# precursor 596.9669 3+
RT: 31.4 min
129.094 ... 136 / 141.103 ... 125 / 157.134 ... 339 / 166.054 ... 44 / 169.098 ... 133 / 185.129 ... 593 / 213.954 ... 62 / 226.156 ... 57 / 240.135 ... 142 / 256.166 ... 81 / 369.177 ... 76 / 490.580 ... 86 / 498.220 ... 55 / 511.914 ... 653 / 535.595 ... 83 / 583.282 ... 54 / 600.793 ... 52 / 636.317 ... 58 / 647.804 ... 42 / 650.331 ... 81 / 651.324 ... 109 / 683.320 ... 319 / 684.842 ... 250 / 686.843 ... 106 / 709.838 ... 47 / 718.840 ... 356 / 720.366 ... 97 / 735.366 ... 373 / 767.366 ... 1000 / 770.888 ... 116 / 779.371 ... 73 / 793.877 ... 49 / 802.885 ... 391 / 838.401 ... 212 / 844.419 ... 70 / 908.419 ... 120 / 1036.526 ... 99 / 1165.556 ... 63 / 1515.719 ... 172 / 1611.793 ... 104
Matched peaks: 166.05 [y1], 650.33 [y5], 779.37 [y6], 908.42 [y7], 1165.56 [y9], 583.28 [y9 2+], 647.80 [y10 2+], 683.32 [y11 2+], 718.84 [y12 2+], 767.37 [y13 2+], 511.91 [y13 3+], 802.89 [y14 2+], 535.60 [y14 3+], 838.40 [y15 2+], 185.13 [b2], 256.17 [b3], 844.42 [y7-CH4SO], 651.32 [y11-CH4SO 2+], 686.84 [y12-CH4SO 2+], 709.84 [y12-H2O 2+], 1515.72 [y13-H2O], 770.89 [y14-CH4SO 2+], 793.88 [y14-H2O 2+], 1611.79 [y15-CH4SO], 735.37 [b8-H2O], 157.13 [a2], 141.10 [internal-AP-CO], 169.10 [internal-AP], 240.14 [internal-AAP], 369.18 [internal-PAAE], 498.22 [internal-PAAEE]
Leading candidate: LAAPAAEEKEEAREKM[Oxidation] (99%)
PTMs: oxidation on M16; Formula: C74H125N21O28S; Calculated mass: 1787.8724 Da; Precursor mass error: +3.6 ppm; Cleavages seen: 11 of 15; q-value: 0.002; Observed mass: 1787.879 Da

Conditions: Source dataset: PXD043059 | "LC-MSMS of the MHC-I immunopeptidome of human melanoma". The sample comes from Homo sapiens. There was no protease digestion in this experiment. What were the spectra measured on? orbitrap.